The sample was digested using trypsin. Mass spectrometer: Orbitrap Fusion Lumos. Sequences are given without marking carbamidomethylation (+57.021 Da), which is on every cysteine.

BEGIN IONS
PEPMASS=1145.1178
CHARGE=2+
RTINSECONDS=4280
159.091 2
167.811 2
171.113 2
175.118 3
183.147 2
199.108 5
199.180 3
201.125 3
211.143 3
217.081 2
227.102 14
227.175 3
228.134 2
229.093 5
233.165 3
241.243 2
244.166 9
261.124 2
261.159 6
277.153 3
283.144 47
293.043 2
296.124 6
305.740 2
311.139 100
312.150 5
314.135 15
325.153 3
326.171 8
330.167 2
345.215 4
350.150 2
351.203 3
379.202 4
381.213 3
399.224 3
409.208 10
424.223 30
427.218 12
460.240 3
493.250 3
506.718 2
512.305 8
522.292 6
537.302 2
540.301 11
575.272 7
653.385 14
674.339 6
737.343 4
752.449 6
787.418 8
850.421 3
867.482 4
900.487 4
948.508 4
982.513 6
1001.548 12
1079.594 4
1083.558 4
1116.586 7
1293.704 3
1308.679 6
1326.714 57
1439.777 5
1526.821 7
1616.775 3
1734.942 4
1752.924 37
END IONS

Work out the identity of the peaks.
171.113 = internal TP-CO | 183.147 = internal LP-CO | 199.108 = internal TP | 199.180 = internal IL-CO | 201.125 = internal SL | 211.143 = internal LP | 217.081 = internal ES | 227.102 = internal PE | 227.175 = internal IL | 233.165 = internal FI-CO | 244.166 = y_2 | 261.159 = internal FI | 283.144 = a_2 | 296.124 = internal PES-H2O | 311.139 = b_2 | 314.135 = internal PES | 326.171 = internal PLD | 330.167 = internal ESL | 345.215 = y_3 | 424.223 = b_3 | 427.218 = internal LPES | 460.240 = y_4 | 537.302 = b_4 | 540.301 = internal PLDTL | 575.272 = y_5 | 653.385 = internal PLDTLL | 674.339 = y_6 | 787.418 = y_7 | 850.421 = b_7 | 900.487 = y_8 | 1001.548 = y_9 | 1116.586 = y_10 | 1308.679 = y_12-H2O | 1326.714 = y_12 | 1439.777 = y_13 | 1526.821 = y_14 | 1734.942 = y_16-H2O | 1752.924 = y_16

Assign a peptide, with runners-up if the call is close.
1. YFILPESLPLDTLLVDDTPK, probability 99%

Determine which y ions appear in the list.
y2, y3, y4, y5, y6, y7, y8, y9, y10, y12, y13, y14 and y16.